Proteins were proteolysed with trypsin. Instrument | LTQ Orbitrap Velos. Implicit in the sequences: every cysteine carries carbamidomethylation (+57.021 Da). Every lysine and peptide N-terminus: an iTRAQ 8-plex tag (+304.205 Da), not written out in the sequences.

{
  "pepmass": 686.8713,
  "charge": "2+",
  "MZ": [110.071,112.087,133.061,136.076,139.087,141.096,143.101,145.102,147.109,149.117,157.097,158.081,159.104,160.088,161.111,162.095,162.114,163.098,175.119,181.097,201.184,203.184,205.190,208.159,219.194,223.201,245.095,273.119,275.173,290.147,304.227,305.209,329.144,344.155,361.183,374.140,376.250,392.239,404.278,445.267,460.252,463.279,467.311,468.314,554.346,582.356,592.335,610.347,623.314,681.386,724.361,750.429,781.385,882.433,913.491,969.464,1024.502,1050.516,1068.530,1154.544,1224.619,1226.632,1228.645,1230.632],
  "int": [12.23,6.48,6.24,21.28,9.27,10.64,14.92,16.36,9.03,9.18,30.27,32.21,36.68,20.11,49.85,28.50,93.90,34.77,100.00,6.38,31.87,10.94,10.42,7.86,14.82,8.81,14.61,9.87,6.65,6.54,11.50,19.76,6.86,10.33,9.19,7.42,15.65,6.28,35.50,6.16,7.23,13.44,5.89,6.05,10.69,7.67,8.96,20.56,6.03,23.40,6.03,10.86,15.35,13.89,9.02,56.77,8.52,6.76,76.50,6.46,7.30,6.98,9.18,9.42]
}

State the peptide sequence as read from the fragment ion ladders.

Precursor m/z = 686.8713, charge = 2+, neutral mass = 1371.728 Da.

The y ions, taken from the C-terminus, build up from water plus a proton (19.018):
y1 175.119: +156.101 = R
y2 290.147: +115.028 = a gap consistent with D
y3 361.183: +71.036 = A
y4 460.252: +99.069 = V
y5 623.314: +163.062 = Y
y6 724.361: +101.047 = T
y7 781.385: +57.024 = G
y8 882.433: +101.048 = T
y9 969.464: +87.031 = S
From: last y ion; to: whole peptide (MH+); difference: 403.27 = V with the terminal +304.21

Starting from a proton (1.007), the b series reads from the N-terminus:
b1 404.278: +403.271 = V with the terminal +304.21
b? 750.429: +346.151 = a gap, not read here
b? 913.491: +163.062 = Y

The steps fix VSTGTYVA(115.028 Da)R, where a mass stands for residues that they leave open.

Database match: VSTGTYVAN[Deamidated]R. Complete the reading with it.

115.028 = N[Deamidated] (calculated 115.027)
Peptide mass: 1371.730 Da (calculated).

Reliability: almost certain, 99%
Peaks accounted for: 175.119 y1, 290.147 y2, 361.183 y3, 460.252 y4, 623.314 y5, 724.361 y6, 781.385 y7, 882.433 y8, 969.464 y9, 404.278 b1, 750.429 b5, 913.491 b6, 273.119 y2-NH3, 344.155 y3-NH3, 112.087 imm. R-NH3, 136.076 imm. Y